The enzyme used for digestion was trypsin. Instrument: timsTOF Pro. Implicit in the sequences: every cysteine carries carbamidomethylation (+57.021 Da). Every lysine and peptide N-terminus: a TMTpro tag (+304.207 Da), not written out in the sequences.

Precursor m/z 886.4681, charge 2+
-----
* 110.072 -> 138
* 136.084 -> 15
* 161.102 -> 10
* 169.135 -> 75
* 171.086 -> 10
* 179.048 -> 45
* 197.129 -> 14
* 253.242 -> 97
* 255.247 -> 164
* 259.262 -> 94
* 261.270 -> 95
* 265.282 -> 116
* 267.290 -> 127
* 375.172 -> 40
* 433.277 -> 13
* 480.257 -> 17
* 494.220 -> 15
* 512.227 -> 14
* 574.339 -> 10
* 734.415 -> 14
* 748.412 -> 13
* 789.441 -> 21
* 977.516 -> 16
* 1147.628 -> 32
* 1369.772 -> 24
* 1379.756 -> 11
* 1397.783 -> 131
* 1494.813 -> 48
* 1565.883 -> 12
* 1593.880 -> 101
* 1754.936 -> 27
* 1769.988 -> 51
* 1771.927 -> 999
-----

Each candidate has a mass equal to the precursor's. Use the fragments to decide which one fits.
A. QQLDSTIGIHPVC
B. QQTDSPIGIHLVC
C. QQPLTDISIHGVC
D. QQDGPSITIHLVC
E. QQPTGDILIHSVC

QQLDSTIGIHPVC (A).

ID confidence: 99%
What each peak is:
precursor 1771.93
Imm-H 110.07
b10 1397.78
b12 1593.88
b11 1494.81
y1 179.05
y3 375.17
b8 1147.63
a10 1369.77
b4 789.44
b6 977.52
y4-H2O 494.22
y4 512.23
b1 433.28
a12 1565.88
b10-H2O 1379.76